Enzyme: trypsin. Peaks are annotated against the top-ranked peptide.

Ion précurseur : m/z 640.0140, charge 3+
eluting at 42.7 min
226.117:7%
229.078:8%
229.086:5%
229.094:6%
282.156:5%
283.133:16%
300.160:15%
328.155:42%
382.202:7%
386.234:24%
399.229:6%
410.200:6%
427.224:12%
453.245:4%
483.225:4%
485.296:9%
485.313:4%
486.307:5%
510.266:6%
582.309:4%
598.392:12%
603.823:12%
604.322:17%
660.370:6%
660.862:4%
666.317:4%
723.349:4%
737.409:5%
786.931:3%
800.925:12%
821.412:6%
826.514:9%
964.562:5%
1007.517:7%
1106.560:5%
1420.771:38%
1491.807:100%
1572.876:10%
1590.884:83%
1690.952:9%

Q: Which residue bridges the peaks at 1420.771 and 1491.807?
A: That is a gap of 71.036, so it matches alanine (A) (residue mass 71.037).

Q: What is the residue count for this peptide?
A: A total of 20 residues.

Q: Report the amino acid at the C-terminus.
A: Lysine, K.

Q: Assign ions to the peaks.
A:
ion	m/z
y_4	386.23
y_5	485.31
y_6	598.39
y_8	826.51
y_12++	603.82
y_13++	660.37
y_14	1420.77
y_15	1491.81
y_16	1590.88
b_3	229.09
b_5	427.22
y_15-H2O++	737.41
y_16-H2O	1572.88
y_16-H2O++	786.93
b_5-NH3	410.20
y_12++ iso1	604.32

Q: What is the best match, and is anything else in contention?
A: {"GGNVVATIGGEHEVIVPAAK": "secure, 99%"}

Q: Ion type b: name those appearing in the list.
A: b3 and b5.

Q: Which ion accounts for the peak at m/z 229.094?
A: The peak at m/z 229.094 is b_3: the first 3 residues (GGN), charge 1+.

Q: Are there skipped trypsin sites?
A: None.